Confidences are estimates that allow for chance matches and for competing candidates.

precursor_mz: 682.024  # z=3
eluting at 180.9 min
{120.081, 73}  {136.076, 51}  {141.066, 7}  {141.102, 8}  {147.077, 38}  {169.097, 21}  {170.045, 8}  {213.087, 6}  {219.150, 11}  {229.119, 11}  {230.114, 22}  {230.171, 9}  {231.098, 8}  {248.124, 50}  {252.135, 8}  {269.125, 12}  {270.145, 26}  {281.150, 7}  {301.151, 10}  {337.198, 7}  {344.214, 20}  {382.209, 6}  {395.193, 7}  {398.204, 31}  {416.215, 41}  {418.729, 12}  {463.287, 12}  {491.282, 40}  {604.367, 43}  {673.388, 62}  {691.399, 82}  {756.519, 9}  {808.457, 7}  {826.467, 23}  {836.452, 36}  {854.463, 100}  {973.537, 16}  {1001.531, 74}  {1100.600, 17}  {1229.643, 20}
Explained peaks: 147.08 = y1 +Q; 248.12 = y2 +T; 416.22 = y4 +PA; 344.21 = b1 +[+229.1629]-N; 491.28 = b2 +F; 604.37 = b3 +L; 691.40 = b4 +S; 854.46 = b5 +Y; 1001.53 = b6 +F; 1100.60 = b7 +V; 1229.64 = b8 +E; 230.11 = y2-H2O; 231.10 = y2-NH3; 301.15 = y3-H2O; 398.20 = y4-H2O; 673.39 = b4-H2O; 836.45 = b5-H2O; 463.29 = a2; 826.47 = a5; 973.54 = a6; 141.10 = int PA-CO; 169.10 = int PA; 229.12 = int VE; 252.14 = int PAT-H2O; 270.15 = int PAT; 120.08 = imm. F; 136.08 = imm. Y; 230.17 = intact tag
Interpretation: [+229.1629]-NFLSYFVELGTQPATQ (0.99)
Modifications: a TMT 6/10/11-plex tag on the N-terminus
Backbone bonds with an ion: 11 of 15
Protein: Apolipoprotein A-II (APOA2, P02652)
Specificity: one end was not made by the enzyme
Stretches of unproven order: L9-Q12, P13-A14

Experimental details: The sample analysed here came from Homo sapiens. Sample conditions: material: lung tissue; clinical group: never-smoker lung adenocarcinoma without EGFR or ALK alteration; extract: tryptic peptides, high-pH reversed-phase fraction, global proteome; fraction: 1. Digestion enzyme: trypsin. The fragmentation method was HCD, and the measurements were made on Q Exactive.